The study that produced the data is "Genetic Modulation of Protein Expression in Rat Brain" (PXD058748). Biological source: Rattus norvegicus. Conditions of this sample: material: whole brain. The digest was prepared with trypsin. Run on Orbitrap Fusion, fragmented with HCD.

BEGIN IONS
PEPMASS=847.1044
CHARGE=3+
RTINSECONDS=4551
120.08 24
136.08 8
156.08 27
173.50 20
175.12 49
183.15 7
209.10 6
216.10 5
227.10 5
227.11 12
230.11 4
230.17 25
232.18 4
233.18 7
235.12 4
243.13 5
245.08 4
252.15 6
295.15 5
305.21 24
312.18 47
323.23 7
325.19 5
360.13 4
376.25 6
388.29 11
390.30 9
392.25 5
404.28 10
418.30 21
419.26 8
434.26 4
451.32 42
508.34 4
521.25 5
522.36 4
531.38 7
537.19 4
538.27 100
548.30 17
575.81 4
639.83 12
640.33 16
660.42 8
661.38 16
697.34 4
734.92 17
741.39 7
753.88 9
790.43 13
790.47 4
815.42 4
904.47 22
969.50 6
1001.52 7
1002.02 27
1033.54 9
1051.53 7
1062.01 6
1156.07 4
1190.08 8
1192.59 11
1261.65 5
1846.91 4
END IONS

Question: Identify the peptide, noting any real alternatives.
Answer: [+304.2071]-LLEEEDLDELNIRDPEHR 0.99

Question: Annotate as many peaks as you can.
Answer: 175.12 [y1]; 295.15 [y2-NH3]; 305.21 [whole tag]; 312.18 [y2]; 390.30 [a1]; 418.30 [b1]; 521.25 [y4-NH3]; 531.38 [b2]; 538.27 [y4]; 639.83 [y10^2]; 640.33 [y10^2 M+1]; 660.42 [b3]; 697.34 [y11^2]; 753.88 [y12^2]; 904.47 [y7-H2O]; 1001.52 [b14^2]; 1033.54 [b6]; 1261.65 [b8]

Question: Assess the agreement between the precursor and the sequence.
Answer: We calculate m/z 847.1035, so the error is +1.1 ppm.

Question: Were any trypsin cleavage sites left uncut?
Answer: Count: 1. Location: after R13.

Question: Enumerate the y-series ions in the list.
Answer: y1, y2, y4, y10, y11 and y12.